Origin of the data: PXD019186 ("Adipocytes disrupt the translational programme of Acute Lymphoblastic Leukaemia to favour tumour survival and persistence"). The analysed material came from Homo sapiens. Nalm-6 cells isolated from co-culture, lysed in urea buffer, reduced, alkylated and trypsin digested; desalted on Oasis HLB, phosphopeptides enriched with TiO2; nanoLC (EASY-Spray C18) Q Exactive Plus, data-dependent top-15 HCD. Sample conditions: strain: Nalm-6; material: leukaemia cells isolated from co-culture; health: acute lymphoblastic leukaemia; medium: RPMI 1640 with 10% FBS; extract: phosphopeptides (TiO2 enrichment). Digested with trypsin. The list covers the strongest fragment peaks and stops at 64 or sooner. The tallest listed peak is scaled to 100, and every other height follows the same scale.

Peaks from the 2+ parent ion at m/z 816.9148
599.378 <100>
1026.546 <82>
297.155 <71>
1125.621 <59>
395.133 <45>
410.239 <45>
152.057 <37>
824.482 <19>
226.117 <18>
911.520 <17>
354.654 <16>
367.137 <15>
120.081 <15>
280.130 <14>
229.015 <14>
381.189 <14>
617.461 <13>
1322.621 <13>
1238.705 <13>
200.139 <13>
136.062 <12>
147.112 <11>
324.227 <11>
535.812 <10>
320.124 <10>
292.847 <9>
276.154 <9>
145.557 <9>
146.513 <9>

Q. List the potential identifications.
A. S[Phospho]LNLVDSPQPLLEK
Confidence: confident

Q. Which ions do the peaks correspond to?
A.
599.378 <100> y5
1026.546 <82> y9
297.155 <71> b3-H3PO4
1125.621 <59> y10
395.133 <45> b3
410.239 <45> b4-H3PO4
152.057 <37> unknown
824.482 <19> y7
226.117 <18> internal PQ
911.520 <17> y8
354.654 <16> unknown
367.137 <15> a3
120.081 <15> unknown
280.130 <14> unknown
229.015 <14> unknown
381.189 <14> unknown
617.461 <13> unknown
1322.621 <13> unknown
1238.705 <13> y11
200.139 <13> unknown
136.062 <12> unknown
147.112 <11> y1
324.227 <11> internal PLL
535.812 <10> unknown
320.124 <10> unknown
292.847 <9> unknown
276.154 <9> y2
145.557 <9> unknown
146.513 <9> unknown